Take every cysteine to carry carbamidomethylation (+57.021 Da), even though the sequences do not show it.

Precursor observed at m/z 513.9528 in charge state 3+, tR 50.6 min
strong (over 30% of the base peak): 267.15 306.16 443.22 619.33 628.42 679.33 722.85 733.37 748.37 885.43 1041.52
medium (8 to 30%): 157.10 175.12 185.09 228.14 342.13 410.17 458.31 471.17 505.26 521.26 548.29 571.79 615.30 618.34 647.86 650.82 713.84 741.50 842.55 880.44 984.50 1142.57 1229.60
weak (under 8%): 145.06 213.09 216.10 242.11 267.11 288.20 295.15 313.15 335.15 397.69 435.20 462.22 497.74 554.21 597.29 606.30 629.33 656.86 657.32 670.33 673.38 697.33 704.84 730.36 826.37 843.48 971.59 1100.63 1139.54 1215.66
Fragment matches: 175.12 [y1 +R] | 288.20 [y2 +L] | 458.31 [y3 +K(ac)] | 628.42 [y4 +K(ac)] | 741.50 [y5 +L] | 842.55 [y6 +T] | 971.59 [y7 +E] | 1100.63 [y8 +E] | 1215.66 [y9 +D] | 656.86 [y10(2+) +P] | 228.14 [b2 +GK(ac)] | 647.86 [y10-H2O(2+)]
Ranked matches:
1) GK(ac)PDEETLK(ac)K(ac)LR (0.40)

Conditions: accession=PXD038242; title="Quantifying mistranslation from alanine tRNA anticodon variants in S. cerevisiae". organism=Saccharomyces cerevisiae. Sample conditions: material: cells; medium: medium lacking leucine and uracil. The sample was digested using trypsin. Acquired on Orbitrap Eclipse with HCD.